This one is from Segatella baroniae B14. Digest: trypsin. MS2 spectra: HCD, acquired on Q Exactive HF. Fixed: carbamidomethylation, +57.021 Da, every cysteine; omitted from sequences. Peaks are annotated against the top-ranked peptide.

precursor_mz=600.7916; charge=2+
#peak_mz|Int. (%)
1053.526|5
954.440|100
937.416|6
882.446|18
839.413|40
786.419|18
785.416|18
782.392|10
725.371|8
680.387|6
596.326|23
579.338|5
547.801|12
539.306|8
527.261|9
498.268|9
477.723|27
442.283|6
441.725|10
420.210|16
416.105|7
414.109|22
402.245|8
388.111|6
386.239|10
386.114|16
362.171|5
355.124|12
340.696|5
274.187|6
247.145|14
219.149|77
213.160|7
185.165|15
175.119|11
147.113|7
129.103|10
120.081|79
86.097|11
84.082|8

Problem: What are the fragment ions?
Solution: y1 (175.119), y2 (274.187), y3 (402.245), y4 (539.306), y5 (596.326), y6 (725.371), y7 (782.392), y8 (839.413), y8++ (420.210), y9 (954.440), y9++ (477.723), y10++ (527.261), b2 (247.145), b3 (362.171), y9-NH3 (937.416), a2 (219.149), Imm-F (120.081)

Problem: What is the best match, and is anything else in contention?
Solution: FVDGGEGHQVR (99%)

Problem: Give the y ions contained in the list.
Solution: y1, y2, y3, y4, y5, y6, y7, y8, y9 and y10.

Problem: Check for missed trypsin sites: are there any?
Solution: No.

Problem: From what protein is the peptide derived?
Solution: YxiA (PBR_0343, D8DXZ4), residues 413 to 423.

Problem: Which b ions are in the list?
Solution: b2 and b3.